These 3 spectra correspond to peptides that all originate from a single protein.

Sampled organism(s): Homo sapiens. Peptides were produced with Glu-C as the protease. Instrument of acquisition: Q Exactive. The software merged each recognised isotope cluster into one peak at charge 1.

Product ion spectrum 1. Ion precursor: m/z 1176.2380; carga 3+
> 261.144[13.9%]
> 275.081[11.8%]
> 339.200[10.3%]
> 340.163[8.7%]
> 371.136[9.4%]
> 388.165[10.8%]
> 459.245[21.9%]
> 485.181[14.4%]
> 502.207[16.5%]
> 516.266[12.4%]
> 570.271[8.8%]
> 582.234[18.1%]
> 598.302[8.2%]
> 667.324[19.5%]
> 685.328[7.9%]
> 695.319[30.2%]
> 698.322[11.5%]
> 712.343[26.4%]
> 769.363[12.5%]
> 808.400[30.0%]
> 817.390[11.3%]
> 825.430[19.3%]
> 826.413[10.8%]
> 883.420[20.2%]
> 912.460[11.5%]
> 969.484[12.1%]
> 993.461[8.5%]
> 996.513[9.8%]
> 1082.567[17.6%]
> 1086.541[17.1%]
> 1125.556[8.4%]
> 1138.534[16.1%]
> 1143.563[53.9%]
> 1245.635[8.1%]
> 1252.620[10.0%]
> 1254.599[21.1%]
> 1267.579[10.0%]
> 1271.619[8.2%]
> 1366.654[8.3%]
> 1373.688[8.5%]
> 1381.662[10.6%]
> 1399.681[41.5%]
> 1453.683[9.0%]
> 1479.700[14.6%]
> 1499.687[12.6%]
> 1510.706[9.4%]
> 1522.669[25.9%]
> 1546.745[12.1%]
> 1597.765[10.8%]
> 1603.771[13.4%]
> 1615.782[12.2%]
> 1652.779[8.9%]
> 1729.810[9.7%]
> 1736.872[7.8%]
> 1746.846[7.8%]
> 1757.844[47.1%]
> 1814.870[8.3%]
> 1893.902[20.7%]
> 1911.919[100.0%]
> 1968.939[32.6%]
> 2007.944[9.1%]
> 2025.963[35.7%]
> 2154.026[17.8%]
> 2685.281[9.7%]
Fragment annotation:
  1911.919 y22
  1143.563 y13
  1757.844 y20
  1399.681 y16
  2025.963 y24
  1968.939 y23
  695.319 b6-NH3
  808.400 b7-NH3
  712.343 b6
  459.245 y4
  1254.599 y14-NH3
  1893.902 y22-H2O
  825.430 b7
  582.234 b5-NH3
  2154.026 y26
  1082.567 b10
  1086.541 y12
  502.207 b4
  485.181 b4-NH3
  261.144 y2
  1603.771 y18
  516.266 y5
  1615.782 b16
  1546.745 y17
  969.484 b9
  275.081 int C(+57.02)N
  912.460 b8
  388.165 b3
  1597.765 b16-H2O
  1381.662 y16-H2O
  371.136 b3-NH3
  2007.944 y24-H2O
  1373.688 b12
  1125.556 y13-H2O
  1814.870 y21
  1271.619 y14
  1245.635 b11
Suggested sequence: QVC(+57.02)NPIISGLYQGAGGPGPGGFGAQGPKGGSGSGPTIE [high]

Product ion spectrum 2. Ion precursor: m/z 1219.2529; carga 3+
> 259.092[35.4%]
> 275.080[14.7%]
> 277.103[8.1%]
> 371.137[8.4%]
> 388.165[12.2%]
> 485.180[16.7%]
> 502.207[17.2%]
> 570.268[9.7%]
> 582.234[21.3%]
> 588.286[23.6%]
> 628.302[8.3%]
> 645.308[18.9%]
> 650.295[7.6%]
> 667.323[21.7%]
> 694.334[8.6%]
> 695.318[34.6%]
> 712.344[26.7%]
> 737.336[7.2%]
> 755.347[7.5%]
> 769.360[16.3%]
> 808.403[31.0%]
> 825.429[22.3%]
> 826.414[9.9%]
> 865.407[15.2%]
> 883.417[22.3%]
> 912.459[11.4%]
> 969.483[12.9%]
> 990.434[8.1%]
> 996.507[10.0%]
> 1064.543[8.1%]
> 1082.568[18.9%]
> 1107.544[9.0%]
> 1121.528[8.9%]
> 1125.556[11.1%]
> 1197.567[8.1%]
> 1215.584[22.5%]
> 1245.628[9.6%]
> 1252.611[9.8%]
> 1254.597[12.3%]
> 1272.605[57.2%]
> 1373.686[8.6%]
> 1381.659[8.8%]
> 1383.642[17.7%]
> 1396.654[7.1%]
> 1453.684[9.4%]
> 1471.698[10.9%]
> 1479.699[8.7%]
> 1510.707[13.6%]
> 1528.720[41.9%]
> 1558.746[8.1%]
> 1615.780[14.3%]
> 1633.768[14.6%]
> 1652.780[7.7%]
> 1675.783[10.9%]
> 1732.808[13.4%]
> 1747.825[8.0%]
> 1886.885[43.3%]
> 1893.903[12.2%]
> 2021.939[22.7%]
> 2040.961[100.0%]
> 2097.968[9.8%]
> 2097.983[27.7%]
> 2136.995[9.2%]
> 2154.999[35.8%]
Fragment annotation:
  2040.961 y23
  1272.605 y14
  1886.885 y21
  1528.720 y17
  2154.999 y25
  259.092 y2-H2O
  695.318 b6-NH3
  808.403 b7-NH3
  2097.983 y24
  712.344 b6
  588.286 y5
  1215.584 y13
  825.429 b7
  582.234 b5-NH3
  645.308 y6
  1082.568 b10
  1383.642 y15-NH3
  502.207 b4
  485.180 b4-NH3
  275.080 int C(+57.02)N
  1615.780 b16
  1510.707 y17-H2O
  1732.808 y19
  969.483 b9
  1254.597 y14-H2O
  388.165 b3
  912.459 b8
  1675.783 y18
  1471.698 y16
  1245.628 b11
  1453.684 y16-H2O
  2136.995 y25-H2O
  694.334 b6-H2O
  1373.686 b12
  371.137 b3-NH3
  990.434 y11
  277.103 y2
  1197.567 y13-H2O
Suggested sequence: QVC(+57.02)NPIISGLYQGAGGPGPGGFGAQGPKGGSGSGPTIEE [high]

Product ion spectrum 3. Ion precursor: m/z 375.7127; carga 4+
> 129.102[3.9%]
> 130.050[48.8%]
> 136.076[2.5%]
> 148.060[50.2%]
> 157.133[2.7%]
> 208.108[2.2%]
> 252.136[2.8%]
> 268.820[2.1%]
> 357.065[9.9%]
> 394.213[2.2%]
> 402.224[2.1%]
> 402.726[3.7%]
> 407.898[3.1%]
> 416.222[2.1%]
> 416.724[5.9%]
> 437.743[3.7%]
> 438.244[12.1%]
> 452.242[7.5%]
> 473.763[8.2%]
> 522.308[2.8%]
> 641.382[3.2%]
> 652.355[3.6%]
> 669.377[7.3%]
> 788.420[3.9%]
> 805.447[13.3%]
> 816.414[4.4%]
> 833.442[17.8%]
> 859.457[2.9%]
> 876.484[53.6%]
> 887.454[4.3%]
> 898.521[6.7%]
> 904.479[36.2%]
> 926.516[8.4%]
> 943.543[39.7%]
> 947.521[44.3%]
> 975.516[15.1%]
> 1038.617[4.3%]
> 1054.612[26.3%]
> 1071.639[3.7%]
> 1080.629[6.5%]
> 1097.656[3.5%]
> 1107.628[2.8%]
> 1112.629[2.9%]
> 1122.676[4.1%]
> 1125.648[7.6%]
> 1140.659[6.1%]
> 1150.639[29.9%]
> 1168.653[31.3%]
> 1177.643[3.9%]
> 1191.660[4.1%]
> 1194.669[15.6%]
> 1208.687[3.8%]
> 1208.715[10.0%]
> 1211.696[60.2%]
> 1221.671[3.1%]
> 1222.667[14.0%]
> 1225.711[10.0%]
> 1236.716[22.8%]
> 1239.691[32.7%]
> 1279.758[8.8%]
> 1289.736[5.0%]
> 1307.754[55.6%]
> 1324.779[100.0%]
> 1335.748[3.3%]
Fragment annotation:
  1211.696 a11
  148.060 y1
  130.050 y1-H2O
  1239.691 b11
  1168.653 b10
  1150.639 b10-H2O
  1054.612 b9
  1222.667 b11-NH3
  926.516 b8
  669.377 b5
  898.521 a8
  1140.659 a10
  652.355 b5-NH3
  1335.748 b12-NH3
  641.382 a5
  1221.671 b11-H2O
Suggested sequence: VQRERVSAKNALE [high]

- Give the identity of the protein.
  Heat shock 70 kDa protein 1A (HSPA1A, P0DMV8).

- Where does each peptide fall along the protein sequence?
  VQRERVSAKNALE (531-543), QVCNPIISGLYQGAGGPGPGGFGAQGPKGGSGSGPTIE (601-638), QVCNPIISGLYQGAGGPGPGGFGAQGPKGGSGSGPTIEE (601-639).

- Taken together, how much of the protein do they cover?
  Covered: 52 of 641 residues = 8%.